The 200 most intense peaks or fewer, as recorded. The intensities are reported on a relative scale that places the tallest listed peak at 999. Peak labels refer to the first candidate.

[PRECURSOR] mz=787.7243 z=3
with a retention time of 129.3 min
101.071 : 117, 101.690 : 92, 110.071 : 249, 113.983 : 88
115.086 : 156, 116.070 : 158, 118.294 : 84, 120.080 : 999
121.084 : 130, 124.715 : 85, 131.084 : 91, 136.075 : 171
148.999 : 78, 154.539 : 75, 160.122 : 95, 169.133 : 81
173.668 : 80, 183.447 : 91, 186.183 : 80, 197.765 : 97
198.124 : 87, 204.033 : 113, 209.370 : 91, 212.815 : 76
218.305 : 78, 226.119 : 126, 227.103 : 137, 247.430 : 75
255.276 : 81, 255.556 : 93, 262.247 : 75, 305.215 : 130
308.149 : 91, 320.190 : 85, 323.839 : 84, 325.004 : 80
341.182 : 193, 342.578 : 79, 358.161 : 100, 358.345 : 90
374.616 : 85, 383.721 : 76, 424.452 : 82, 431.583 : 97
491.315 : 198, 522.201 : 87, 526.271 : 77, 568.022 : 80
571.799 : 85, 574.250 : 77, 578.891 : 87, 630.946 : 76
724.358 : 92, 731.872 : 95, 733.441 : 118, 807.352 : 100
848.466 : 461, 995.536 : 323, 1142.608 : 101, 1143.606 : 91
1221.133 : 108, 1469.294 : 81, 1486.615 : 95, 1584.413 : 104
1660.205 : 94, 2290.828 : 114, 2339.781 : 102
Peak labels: y1+ at 116.070, y3+ at 341.182, b2+ at 491.315, b4+ at 733.441, b5+ at 848.466, b6+ at 995.536, b7+ at 1142.608, y2-H2O+ at 226.119, y2-NH3+ at 227.103, int(LED) at 358.161, Q immonium at 101.071, F immonium at 120.080, Y immonium at 136.075, whole tag at 305.215, F immonium isotope at 121.084, b7+ isotope at 1143.606
Suggested sequence: (tmtpro)-SVLEDFFTATEGQYQPQP
ID confidence: 0.90
Next best: none
PTMs: a TMTpro tag on the N-terminus | Chemical formula: C101[13C]7H158N22[15N]2O35 | Mass error: +0.6 ppm | Bond coverage: 7 of 17 | Protein: Tyrosine-protein kinase Lck (LCK, P06239) | Species: Homo sapiens

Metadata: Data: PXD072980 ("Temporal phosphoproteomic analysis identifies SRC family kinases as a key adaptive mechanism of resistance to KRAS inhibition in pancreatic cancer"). The sample was obtained from Homo sapiens. Sample details: strain: SU.86.86; material: pancreatic cancer cells. The protein sample was treated with trypsin for digestion. The peptide ions were fragmented by HCD; the mass spectrometer was Orbitrap Exploris 480.